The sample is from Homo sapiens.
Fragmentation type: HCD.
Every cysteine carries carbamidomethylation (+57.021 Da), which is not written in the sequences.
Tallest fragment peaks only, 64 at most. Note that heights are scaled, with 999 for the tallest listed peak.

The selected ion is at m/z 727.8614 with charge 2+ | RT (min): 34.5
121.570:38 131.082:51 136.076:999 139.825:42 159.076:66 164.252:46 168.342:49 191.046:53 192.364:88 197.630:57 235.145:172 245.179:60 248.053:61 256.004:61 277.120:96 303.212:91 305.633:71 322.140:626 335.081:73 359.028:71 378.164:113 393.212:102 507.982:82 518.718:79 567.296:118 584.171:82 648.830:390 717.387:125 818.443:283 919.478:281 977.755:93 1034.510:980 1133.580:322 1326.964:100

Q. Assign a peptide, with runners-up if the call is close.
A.
- SAYVDTTADLDRK	0.99

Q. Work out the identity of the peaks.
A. a2 131.08; immonium Y 136.08; b2 159.08; y2 303.21; b3 322.14; int. YVD 378.16; y10 2+ 567.30; y11 2+ 648.83; y6 717.39; y7 818.44; y8 919.48; y9 1034.51; y10 1133.58

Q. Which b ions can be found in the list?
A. b2 and b3.